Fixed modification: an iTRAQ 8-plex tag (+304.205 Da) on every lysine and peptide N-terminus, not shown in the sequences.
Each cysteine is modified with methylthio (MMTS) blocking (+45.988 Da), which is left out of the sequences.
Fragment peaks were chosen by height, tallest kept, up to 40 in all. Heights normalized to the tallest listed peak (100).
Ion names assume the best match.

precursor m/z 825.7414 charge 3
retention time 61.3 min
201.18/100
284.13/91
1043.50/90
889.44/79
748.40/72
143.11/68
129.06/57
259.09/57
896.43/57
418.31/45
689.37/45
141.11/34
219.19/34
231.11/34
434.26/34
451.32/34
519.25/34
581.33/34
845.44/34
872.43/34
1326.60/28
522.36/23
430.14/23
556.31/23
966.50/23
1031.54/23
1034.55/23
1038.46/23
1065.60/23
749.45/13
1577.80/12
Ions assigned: int(PAD) = 284.13; b6 = 1043.50; y8 = 889.44; b5 = 896.43; y6 = 689.37; b1 = 434.26; y4 = 519.25; b2 = 581.33; b9 = 1326.60
Leading candidate: EFEDAFPADFIAEGIDQTR (confidence 0.90)
Modified residues: only the fixed ones
Molecular formula: C104[13C]7H163N26[15N]O37
Error: +4.7 ppm
Explained intensity: 38%
Cleavages seen: 8 of 18
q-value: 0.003
Source protein: Isoleucine--tRNA ligase, cytoplasmic (IARS1, P41252)
Location: 547-565
Species: Homo sapiens
Measured neutral mass: 2474.202 Da
Order not fixed by the main ion series: E3-A5, P7-D9, F10-I11, A12-E13, G14-I15, D16-R19

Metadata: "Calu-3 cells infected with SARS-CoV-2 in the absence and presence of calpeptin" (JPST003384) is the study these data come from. Sample organism: Homo sapiens. Conditions of this sample: strain: Calu-3; material: cells. Protease: trypsin. Spectra from TripleTOF 5600.